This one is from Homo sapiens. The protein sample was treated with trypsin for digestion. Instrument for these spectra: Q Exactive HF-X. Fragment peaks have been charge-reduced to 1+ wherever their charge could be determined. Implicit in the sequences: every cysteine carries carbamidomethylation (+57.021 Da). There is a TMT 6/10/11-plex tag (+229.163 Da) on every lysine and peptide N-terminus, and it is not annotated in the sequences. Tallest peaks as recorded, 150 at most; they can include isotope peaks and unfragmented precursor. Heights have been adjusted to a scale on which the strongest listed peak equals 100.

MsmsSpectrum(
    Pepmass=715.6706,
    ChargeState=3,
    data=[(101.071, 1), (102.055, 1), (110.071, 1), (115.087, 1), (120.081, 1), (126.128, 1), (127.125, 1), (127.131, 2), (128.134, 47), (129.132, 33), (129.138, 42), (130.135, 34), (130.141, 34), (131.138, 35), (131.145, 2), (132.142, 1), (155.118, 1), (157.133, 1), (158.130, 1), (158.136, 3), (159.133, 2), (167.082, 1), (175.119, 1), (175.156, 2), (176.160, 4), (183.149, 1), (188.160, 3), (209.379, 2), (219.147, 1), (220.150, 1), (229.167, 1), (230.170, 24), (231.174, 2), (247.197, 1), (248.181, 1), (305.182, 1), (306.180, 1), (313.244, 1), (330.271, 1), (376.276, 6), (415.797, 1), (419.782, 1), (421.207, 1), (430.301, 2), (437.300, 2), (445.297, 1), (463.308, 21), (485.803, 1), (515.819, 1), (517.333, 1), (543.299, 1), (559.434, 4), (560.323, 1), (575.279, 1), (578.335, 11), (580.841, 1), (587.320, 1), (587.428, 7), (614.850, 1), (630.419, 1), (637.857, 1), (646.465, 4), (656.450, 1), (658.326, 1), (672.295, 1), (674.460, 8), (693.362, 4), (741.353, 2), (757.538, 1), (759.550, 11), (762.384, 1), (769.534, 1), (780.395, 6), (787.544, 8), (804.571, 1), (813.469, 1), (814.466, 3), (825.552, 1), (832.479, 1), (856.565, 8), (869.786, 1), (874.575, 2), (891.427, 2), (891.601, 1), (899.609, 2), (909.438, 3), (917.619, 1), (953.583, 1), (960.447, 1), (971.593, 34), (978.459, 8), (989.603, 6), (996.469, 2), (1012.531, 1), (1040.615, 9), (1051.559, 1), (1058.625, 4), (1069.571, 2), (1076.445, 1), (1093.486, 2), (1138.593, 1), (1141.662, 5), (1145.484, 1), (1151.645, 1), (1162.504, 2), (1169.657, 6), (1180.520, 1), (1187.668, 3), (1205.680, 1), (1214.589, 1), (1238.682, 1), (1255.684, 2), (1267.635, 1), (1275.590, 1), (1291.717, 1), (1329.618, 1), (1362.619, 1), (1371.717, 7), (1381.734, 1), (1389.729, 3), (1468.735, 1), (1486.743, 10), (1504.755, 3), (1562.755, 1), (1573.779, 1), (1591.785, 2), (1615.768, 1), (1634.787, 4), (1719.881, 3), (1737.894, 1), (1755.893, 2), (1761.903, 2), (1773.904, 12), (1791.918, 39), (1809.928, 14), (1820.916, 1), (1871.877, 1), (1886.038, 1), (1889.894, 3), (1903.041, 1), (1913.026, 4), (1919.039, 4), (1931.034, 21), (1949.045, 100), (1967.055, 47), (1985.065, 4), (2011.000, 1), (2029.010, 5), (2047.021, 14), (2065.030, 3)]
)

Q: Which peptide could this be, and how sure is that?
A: KSLS(ph)DS(ph)ESDDSK (confidence 90%); KSLS(ph)DSES(ph)DDSK (confidence 10%)
The doubt is over which residue is modified.

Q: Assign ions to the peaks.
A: 376.276 y1 +K; 463.308 y2 +S; 578.335 y3 +D; 693.362 y4 +D; 780.395 y5 +S; 909.438 y6 +E; 1076.445 y7 +S(ph); 587.428 b1 +K; 674.460 b2 +S; 787.544 b3 +L; 1069.571 b5 +S(ph)D; 445.297 y2-H2O; 560.323 y3-H2O; 762.384 y5-H2O; 891.427 y6-H2O; 978.459 y7-H3PO4; 1093.486 y8-H3PO4; 656.450 b2-H2O; 769.534 b3-H2O; 856.565 b4-H3PO4; 971.593 b5-H3PO4; 1051.559 b5-H2O; 1138.593 b6-H3PO4; 1267.635 b7-H3PO4; 559.434 a1; 646.465 a2; 759.550 a3; 102.055 imm E; 230.170 cleaved tag; 126.128 reporter ion; 127.125 reporter ion; 127.131 reporter ion; 128.134 reporter ion; 129.132 reporter ion; 129.138 reporter ion; 130.135 reporter ion; 130.141 reporter ion; 131.138 reporter ion; 131.145 reporter ion; 132.142 reporter ion isotope; 231.174 cleaved tag isotope